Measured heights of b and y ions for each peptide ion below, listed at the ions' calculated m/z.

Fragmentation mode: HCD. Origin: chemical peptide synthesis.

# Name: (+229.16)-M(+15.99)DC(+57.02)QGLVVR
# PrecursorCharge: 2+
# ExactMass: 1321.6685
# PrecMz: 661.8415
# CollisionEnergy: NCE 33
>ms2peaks
175.119=100 (y(1));
274.187=9 (y(2));
377.206=7 (b(1));
486.340=2 (y(4));
492.233=13 (b(2));
543.361=5 (y(5));
652.263=1 (b(3));
671.420=3 (y(6));
831.451=20 (y(7));
837.343=5 (b(5));
946.477=7 (y(8));
950.427=5 (b(6));
1049.496=2 (b(7))

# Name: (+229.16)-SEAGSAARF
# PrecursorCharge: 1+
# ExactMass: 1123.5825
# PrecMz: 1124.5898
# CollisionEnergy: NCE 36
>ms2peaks
317.202=30 (b(1));
322.187=12 (y(2));
446.245=73 (b(2));
464.262=12 (y(4));
517.282=48 (b(3));
574.303=62 (b(4));
608.315=11 (y(6));
661.335=100 (b(5));
679.352=87 (y(7));
732.373=91 (b(6));
803.410=64 (b(7));
808.395=13 (y(8));
959.511=80 (b(8))

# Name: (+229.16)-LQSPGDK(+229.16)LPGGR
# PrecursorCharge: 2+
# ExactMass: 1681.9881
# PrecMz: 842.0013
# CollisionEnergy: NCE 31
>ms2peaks
175.119=11 (y(1));
232.140=2 (y(2));
343.254=37 (b(1));
386.215=35 (y(4));
428.782=17 (y(6)++);
471.313=34 (b(2));
499.299=7 (y(5));
558.345=33 (b(3));
563.333=12 (y(9)++);
606.849=6 (y(10)++);
649.398=9 (b(8)++);
670.878=11 (y(11)++);
712.419=3 (b(5));
754.945=5 (b(11)++);
827.446=88 (b(6));
856.557=100 (y(6));
1028.605=4 (y(8));
1125.658=37 (y(9));
1184.704=10 (b(7));
1212.690=28 (y(10));
1297.788=17 (b(8));
1340.748=26 (y(11))

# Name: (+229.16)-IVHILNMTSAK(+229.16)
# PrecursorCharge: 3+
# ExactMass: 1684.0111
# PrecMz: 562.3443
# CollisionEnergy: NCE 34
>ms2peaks
290.194=100 (b(3)++);
343.254=6 (b(1));
346.736=58 (b(4)++);
376.276=23 (y(1));
403.279=25 (b(5)++);
442.323=32 (b(2));
447.313=29 (y(2));
460.300=84 (b(6)++);
525.820=14 (b(7)++);
534.345=60 (y(3));
553.826=3 (y(8)++);
576.344=2 (b(8)++);
579.382=90 (b(3));
635.393=52 (y(4));
692.466=15 (b(4));
766.433=17 (y(5));
805.550=5 (b(5));
880.476=24 (y(6));
919.593=2 (b(6));
993.560=7 (y(7))

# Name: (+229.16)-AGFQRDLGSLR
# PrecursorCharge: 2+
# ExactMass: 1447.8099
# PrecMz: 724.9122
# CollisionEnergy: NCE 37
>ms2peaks
175.119=62 (y(1));
288.203=6 (y(2));
301.207=11 (b(1));
358.229=7 (b(2));
375.235=2 (y(3));
395.232=2 (b(5)++);
432.257=6 (y(4));
452.746=12 (b(6)++);
505.297=14 (b(3));
537.798=2 (b(8)++);
545.341=100 (y(5));
581.314=9 (b(9)++);
633.356=13 (b(4));
637.856=11 (b(10)++);
660.367=20 (y(6));
789.457=12 (b(5));
816.469=3 (y(7));
904.484=57 (b(6));
1074.589=6 (b(8));
1161.621=7 (b(9))

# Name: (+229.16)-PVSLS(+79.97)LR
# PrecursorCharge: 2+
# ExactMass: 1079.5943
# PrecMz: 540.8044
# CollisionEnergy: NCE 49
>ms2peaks
175.119=100 (y(1));
288.203=21 (y(2));
327.223=3 (b(1));
426.291=37 (b(2));
513.323=52 (b(3));
626.407=11 (b(4))

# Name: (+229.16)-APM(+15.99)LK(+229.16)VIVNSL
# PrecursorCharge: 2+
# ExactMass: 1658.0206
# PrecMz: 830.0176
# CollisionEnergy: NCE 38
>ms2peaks
219.134=4 (y(2));
301.207=100 (b(1));
333.177=3 (y(3));
398.260=3 (b(2));
432.245=1 (y(4));
508.322=11 (b(5)++);
545.295=2 (b(3));
557.857=24 (b(6)++);
614.399=25 (b(7)++);
658.380=1 (b(4));
663.933=12 (b(8)++);
679.918=1 (y(10)++);
720.954=9 (b(9)++);
764.470=3 (b(10)++);
1001.656=3 (y(7));
1114.740=3 (y(8));
1358.828=3 (y(10));
1440.901=3 (b(9))

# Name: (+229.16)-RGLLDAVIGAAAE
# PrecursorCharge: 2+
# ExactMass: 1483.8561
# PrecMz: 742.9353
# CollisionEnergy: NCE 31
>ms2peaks
148.060=9 (y(1));
219.098=14 (y(2));
290.135=5 (y(3));
361.172=2 (y(4));
386.271=1 (b(1));
418.193=4 (y(5));
428.266=7 (b(6)++);
477.800=24 (b(7)++);
531.277=5 (y(6));
534.342=28 (b(8)++);
562.853=55 (b(9)++);
598.372=98 (b(10)++);
633.890=100 (b(11)++);
669.409=45 (b(12)++);
701.383=2 (y(8));
784.488=15 (b(5));
855.525=3 (b(6));
954.593=12 (b(7));
1067.677=8 (b(8));
1124.699=3 (b(9));
1195.736=6 (b(10));
1266.773=4 (b(11))

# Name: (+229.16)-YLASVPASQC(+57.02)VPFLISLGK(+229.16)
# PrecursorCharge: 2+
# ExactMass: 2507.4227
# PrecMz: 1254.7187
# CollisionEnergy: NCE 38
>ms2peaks
376.276=15 (y(1));
393.234=45 (b(1));
433.297=33 (y(2));
506.318=38 (b(2));
546.381=15 (y(3));
577.355=49 (b(3));
633.413=40 (y(4));
664.387=100 (b(4));
746.497=15 (y(5));
763.455=48 (b(5));
859.581=9 (y(6));
931.545=5 (b(7));
1006.650=2 (y(7));
1018.577=3 (b(8));
1103.703=41 (y(8));
1146.636=2 (b(9));
1202.771=3 (y(9));
1306.666=5 (b(10));
1362.802=2 (y(10));
1405.735=3 (b(11));
1577.892=2 (y(12));
1745.982=5 (y(14))

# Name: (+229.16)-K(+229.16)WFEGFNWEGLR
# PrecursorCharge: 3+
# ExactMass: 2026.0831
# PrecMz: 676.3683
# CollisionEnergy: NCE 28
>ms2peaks
175.119=55 (y(1));
288.203=10 (y(2));
294.218=36 (b(1)++);
345.224=73 (y(3));
387.257=32 (b(2)++);
460.792=53 (b(3)++);
525.313=98 (b(4)++);
553.824=15 (b(5)++);
587.428=9 (b(1));
627.358=21 (b(6)++);
660.346=23 (y(5));
684.379=62 (b(7)++);
777.419=31 (b(8)++);
841.940=100 (b(9)++);
870.451=41 (b(10)++);
926.993=20 (b(11)++);
978.479=23 (y(8));
1107.522=14 (y(9));
1254.590=10 (y(10))

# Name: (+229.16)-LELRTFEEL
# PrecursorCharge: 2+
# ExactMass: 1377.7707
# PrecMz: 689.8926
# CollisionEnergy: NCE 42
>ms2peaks
132.102=23 (y(1));
261.145=2 (y(2));
343.254=53 (b(1));
371.245=33 (b(4)++);
390.187=3 (y(3));
421.768=10 (b(5)++);
472.297=100 (b(2));
495.303=8 (b(6)++);
559.824=35 (b(7)++);
585.381=41 (b(3));
624.345=22 (b(8)++);
794.404=36 (y(6));
907.488=47 (y(7));
1036.531=26 (y(8));
1118.641=4 (b(7))